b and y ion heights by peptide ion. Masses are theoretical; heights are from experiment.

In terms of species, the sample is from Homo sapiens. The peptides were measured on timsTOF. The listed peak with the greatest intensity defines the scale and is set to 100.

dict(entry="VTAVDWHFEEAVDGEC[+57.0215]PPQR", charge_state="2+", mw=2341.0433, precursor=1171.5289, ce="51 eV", ms2=[
    (657.3137, 100, "y5+"),
    (843.3777, 89, "y7+"),
    (672.3351, 86, "b6+"),
    (956.4625, 73, "b8+"),
    (1085.5051, 70, "b9+"),
    (497.2831, 54, "y4+"),
    (1285.5848, 46, "b11+"),
    (809.3940, 42, "b7+"),
    (1214.5476, 27, "b10+"),
    (1257.5529, 24, "y11+"),
    (1386.5955, 12, "y12+"),
    (1128.5103, 11, "y10+")
])

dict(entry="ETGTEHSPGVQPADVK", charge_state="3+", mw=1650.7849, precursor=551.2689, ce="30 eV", ms2=[
    (711.3546, 100, "y14++"),
    (529.2980, 85, "y5+"),
    (682.8439, 41, "y13++"),
    (997.5313, 35, "y10+"),
    (761.8784, 31, "y15++"),
    (432.2453, 30, "y4+"),
    (995.4429, 28, "b10+"),
    (756.4250, 25, "y7+"),
    (657.3566, 22, "y6+"),
    (813.4465, 21, "y8+"),
    (742.3002, 12, "b7+"),
    (498.2251, 11, "b10++"),
    (1134.5902, 10, "y11+"),
    (910.4993, 9, "y9+"),
    (389.1667, 5, "b4+")
])

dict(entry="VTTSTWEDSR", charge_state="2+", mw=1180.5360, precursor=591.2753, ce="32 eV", ms2=[
    (262.1510, 100, "y2+"),
    (377.1779, 100, "y3+"),
    (1082.4749, 92, "y9+"),
    (793.3475, 87, "y6+"),
    (805.3727, 87, "b7+"),
    (506.2205, 84, "y4+"),
    (981.4272, 67, "y8+"),
    (692.2998, 65, "y5+"),
    (880.3795, 17, "y7+")
])

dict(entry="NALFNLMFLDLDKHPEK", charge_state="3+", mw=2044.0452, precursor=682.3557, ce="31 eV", ms2=[
    (621.3299, 100, "y10++"),
    (768.4000, 90, "b13++"),
    (873.9478, 60, "y14++"),
    (299.1714, 58, "b3+"),
    (966.0084, 56, "y16++"),
    (800.4136, 54, "y13++"),
    (930.4899, 53, "y15++"),
    (753.3890, 41, "y6+"),
    (686.8501, 37, "y11++"),
    (804.4073, 30, "b7+"),
    (510.2671, 21, "y4+")
])

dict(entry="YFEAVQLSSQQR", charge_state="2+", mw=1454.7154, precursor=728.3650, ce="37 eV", ms2=[
    (846.4428, 100, "y7+"),
    (440.1816, 81, "b3+"),
    (945.5112, 78, "y8+"),
    (851.4298, 74, "b7+"),
    (518.2681, 72, "y4+"),
    (431.2361, 71, "y3+"),
    (511.2187, 71, "b4+"),
    (610.2872, 71, "b5+"),
    (738.3457, 69, "b6+"),
    (605.3002, 66, "y5+"),
    (718.3842, 62, "y6+"),
    (1016.5483, 57, "y9+"),
    (1145.5909, 36, "y10+")
])

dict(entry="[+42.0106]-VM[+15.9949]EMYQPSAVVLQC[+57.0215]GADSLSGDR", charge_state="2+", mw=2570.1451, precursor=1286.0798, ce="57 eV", ms2=[
    (347.1674, 100, "y3+"),
    (1165.4902, 90, "y11+"),
    (749.3424, 69, "y7+"),
    (1377.6427, 67, "y13+"),
    (634.3155, 62, "y6+"),
    (820.3795, 60, "y8+"),
    (434.1994, 55, "y4+"),
    (877.4010, 49, "y9+"),
    (1037.4316, 25, "y10+")
])